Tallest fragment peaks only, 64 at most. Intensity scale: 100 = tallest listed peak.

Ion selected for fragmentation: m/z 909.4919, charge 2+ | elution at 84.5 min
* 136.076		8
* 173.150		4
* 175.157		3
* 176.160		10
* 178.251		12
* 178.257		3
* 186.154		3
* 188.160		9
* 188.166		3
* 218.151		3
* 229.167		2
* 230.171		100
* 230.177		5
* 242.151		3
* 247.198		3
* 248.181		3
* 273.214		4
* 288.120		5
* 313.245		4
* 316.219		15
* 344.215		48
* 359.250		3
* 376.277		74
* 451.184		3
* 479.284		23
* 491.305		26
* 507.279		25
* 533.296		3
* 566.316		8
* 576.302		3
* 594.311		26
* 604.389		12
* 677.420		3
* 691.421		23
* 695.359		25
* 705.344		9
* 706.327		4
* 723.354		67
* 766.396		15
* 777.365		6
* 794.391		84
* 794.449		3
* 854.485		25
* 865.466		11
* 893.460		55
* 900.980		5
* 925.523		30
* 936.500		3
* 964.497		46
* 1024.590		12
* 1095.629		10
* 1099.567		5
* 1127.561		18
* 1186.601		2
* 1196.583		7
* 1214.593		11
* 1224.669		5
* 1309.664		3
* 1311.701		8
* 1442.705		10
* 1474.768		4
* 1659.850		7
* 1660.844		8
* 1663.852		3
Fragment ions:
376.277 → y1
491.305 → y2
604.389 → y3
691.421 → y4
854.485 → y5
925.523 → y6
1024.590 → y7
1095.629 → y8
1224.669 → y9
1311.701 → y10
1474.768 → y11
344.215 → b1
507.279 → b2
594.311 → b3
723.354 → b4
794.391 → b5
893.460 → b6
964.497 → b7
1127.561 → b8
1214.593 → b9
1442.705 → b11
359.250 → y1-NH3
576.302 → b3-H2O
705.344 → b4-H2O
706.327 → b4-NH3
777.365 → b5-NH3
1196.583 → b9-H2O
1309.664 → b10-H2O
316.219 → a1
479.284 → a2
566.316 → a3
695.359 → a4
766.396 → a5
865.466 → a6
936.500 → a7
1099.567 → a8
1186.601 → a9
900.980 → precursor-NH3++
242.151 → int(AVA)
288.120 → int(SEA)
451.184 → int(YSEA)
136.076 → imm. Y
230.171 → intact tag
Peptide matches:
* (+229.16)-NYSEAVAYSIDK(+229.16) - almost certain
PTMs: a TMT 6/10/11-plex tag on the N-terminus and a TMT 6/10/11-plex tag on K12
Formula: C76[13C]8H130N16[15N]2O26
Precursor error: +4.4 ppm
Matched intensity: 90%
Bond coverage: 11 of 11
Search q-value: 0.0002
Protein: ATP-dependent zinc metalloprotease FtsH (ftsH, B8FZD0)
Position in protein: 539-550
Taxon: Desulfitobacterium hafniense
Observed mass: 1816.969 Da
Order not fixed by the main ion series: none

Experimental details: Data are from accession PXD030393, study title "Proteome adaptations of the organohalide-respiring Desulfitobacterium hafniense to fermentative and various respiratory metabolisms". Sampled organism(s): Desulfitobacterium hafniense DCB-2. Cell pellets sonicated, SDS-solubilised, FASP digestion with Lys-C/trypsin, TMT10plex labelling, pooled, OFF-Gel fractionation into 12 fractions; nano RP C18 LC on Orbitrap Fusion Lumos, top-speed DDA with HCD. Sample details: strain: DCB-2; material: cells; extract: OFF-Gel peptide fraction; fraction: 02. Digestion was done with trypsin. Instrument: Orbitrap Fusion Lumos, HCD.